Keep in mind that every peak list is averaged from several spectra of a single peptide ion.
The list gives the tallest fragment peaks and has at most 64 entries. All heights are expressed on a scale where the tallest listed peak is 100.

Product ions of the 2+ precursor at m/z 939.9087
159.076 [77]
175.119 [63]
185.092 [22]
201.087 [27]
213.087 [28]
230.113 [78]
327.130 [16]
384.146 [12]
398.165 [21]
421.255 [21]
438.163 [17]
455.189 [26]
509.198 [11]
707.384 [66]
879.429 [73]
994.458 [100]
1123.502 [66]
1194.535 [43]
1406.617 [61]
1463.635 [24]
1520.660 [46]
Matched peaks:
175.119 y1
421.255 y3
707.384 y6
879.429 y8
994.458 y9
1123.502 y10
1194.535 y11
1406.617 y13
1463.635 y14
1520.660 y15
159.076 b2
230.113 b3
398.165 b5-H2O
455.189 b6-H2O
185.092 internal PD-CO
201.087 internal AE
213.087 internal PD
327.130 internal GGPD
Top candidate: TGAEGGPDAEN[Deamidated]GDTGQFVR (prob. 99%)
Mods: deamidation on N11
Chemical formula: C76H115N23O33
Calculated monoisotopic mass: 1877.8028 Da
Taxon: Escherichia coli
Residues whose order the peaks leave open: T1-G2, P7-D8, G12-D13, T14-Q16, F17-V18

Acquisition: The origin of the sample is Escherichia coli. Frag. method: HCD.